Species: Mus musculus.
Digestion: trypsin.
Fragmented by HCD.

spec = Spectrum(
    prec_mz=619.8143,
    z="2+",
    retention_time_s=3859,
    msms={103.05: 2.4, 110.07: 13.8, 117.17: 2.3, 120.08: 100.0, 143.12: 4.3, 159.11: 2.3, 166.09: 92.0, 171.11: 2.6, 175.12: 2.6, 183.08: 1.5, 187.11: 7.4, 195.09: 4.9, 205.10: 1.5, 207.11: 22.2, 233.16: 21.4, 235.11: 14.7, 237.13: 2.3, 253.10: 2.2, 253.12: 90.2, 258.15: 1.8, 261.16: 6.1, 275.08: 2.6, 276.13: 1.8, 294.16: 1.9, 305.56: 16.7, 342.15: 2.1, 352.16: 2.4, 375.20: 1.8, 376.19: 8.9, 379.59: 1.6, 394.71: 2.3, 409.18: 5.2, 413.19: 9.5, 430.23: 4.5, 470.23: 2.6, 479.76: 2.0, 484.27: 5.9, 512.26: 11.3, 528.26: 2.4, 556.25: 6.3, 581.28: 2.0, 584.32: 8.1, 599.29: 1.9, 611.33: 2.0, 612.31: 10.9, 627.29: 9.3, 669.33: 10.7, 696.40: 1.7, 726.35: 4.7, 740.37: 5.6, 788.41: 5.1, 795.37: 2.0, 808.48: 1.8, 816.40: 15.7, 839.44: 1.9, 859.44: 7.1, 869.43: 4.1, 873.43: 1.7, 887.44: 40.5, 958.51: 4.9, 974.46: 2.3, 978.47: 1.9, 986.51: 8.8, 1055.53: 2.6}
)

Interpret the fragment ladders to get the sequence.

The precursor, m/z 619.8143 with charge state 2+, has neutral mass 1237.614 Da.

y series read C-terminus first; origin at water plus a proton (19.018):
y1 166.09: +147.07 = F
y2 253.12: +87.03 = S
y 978.47: +725.35 = residues not identified by this step
Taking the last y ion from MH+ leaves 260.15 = a gap that may be F + L/I (this step gives no order)

b ions, from the N-terminus, starting at a proton (1.007):
b2 261.16: +260.15 = a gap that may be F + L/I (this step gives no order)
b3 376.19: +115.03 = D
b5 612.31: +236.12 = a gap that may be H + V (this step gives no order)
b6 669.33: +57.02 = G
b7 816.40: +147.07 = F
b8 887.44: +71.04 = A
b9 986.51: +99.07 = V
How far from the last b ion to MH+ minus water? 234.10 = a gap that may be A + Y, or F + S, or H + P (this step gives no order)

Sequence with mass gaps: <260.15>D<236.12>GFAVSF.

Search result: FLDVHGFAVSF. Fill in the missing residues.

260.15: FL, 260.152 by calculation
236.12: VH, 236.127 by calculation
Calculated mass 1237.613 Da; observed 1237.614 Da.

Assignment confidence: near certain, 99%
Assignments: y1 at 166.09; y2 at 253.12; y9 at 978.47; b2 at 261.16; b3 at 376.19; b5 at 612.31; b6 at 669.33; b7 at 816.40; b8 at 887.44; b9 at 986.51; y2-H2O at 235.11; b8-H2O at 869.43; b10-H2O at 1055.53; a2 at 233.16; a5 at 584.32; a7 at 788.41; a8 at 859.44; a9 at 958.51; internal AV-CO at 143.12; internal VS-CO at 159.11; internal AV at 171.11; internal VS at 187.11; internal HG at 195.09; internal GF at 205.10; internal VH at 237.13; internal AVS at 258.15; internal GFA at 276.13; internal VHG at 294.16; internal HGF at 342.15; internal DVH at 352.16; internal GFAV at 375.20; internal DVHG at 409.18; internal HGFA at 413.19; imm H at 110.07; imm F at 120.08